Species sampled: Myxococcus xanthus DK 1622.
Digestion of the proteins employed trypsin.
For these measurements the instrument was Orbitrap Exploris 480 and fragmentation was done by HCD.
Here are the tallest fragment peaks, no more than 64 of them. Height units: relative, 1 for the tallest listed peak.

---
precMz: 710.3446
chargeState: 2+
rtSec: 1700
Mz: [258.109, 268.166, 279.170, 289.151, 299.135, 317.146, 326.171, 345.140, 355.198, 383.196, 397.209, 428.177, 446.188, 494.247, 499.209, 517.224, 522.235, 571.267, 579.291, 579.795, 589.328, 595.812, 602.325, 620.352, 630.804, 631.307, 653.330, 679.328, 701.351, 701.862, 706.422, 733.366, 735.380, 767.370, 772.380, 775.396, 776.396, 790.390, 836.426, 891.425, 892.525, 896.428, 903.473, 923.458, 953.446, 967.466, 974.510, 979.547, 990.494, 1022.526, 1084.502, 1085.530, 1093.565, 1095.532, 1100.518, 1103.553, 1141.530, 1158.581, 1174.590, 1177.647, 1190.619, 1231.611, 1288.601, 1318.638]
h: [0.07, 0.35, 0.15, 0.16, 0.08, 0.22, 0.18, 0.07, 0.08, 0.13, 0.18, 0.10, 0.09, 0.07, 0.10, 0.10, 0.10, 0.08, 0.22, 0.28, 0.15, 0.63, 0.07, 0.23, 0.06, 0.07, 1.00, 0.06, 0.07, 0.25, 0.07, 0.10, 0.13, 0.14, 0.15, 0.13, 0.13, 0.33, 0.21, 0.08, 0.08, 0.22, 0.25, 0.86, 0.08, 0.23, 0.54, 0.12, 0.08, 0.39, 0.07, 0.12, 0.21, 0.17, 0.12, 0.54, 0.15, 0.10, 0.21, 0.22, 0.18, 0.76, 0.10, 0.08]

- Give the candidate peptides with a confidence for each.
  TSGAEAIHPGYGFL (probable, 90%)

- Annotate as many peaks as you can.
  y2 +FL 279.170
y6 653.330
y7 +H 790.390
y8 +I 903.473
y9 +A 974.510
y10 +E 1103.553
y11 +A 1174.590
y12 +G 1231.611
y13 +S 1318.638
b4 317.146
b5 +E 446.188
b6 +A 517.224
b8 +IH 767.370
b11 +PGY 1084.502
b12 +G 1141.530
b12 2+ 571.267
b13 +F 1288.601
b4-H2O 299.135
b5-H2O 428.177
a4 289.151
int. GAE 258.109
int. SGAE 345.140
int. PGYGF 522.235

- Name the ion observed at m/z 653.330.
  Ion: y6. m/z: 653.330. Corresponds to the last 6 residues (PGYGFL), charge 1+.

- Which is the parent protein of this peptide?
  Acetyl-CoA carboxylase, biotin carboxylase (accC, Q1DG58), residues 74 to 87.

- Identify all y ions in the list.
  y2, y6, y7, y8, y9, y10, y11, y12 and y13.